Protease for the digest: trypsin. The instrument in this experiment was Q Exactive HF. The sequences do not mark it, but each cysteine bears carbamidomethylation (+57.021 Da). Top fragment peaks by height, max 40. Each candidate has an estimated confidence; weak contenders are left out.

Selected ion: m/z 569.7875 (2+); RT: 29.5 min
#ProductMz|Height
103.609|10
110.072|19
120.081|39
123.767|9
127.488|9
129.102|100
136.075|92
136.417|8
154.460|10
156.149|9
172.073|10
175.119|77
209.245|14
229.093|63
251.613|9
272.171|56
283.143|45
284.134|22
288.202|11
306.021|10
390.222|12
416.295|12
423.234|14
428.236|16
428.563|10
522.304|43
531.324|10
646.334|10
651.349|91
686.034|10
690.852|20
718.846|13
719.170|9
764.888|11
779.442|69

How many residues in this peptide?
It has 10 residues.

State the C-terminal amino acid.
Arginine [R].

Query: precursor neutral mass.
Subtract 1.00728 from the m/z and multiply the result by 2: 1137.560 Da.

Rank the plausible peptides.
GGNMKEVFTR, firm, 99%

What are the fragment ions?
120.081 is immonium F, 172.073 is internal-GN, 175.119 is y1, 229.093 is b3, 390.222 is y6(2+), 423.234 is y3, 522.304 is y4, 651.349 is y5, 779.442 is y6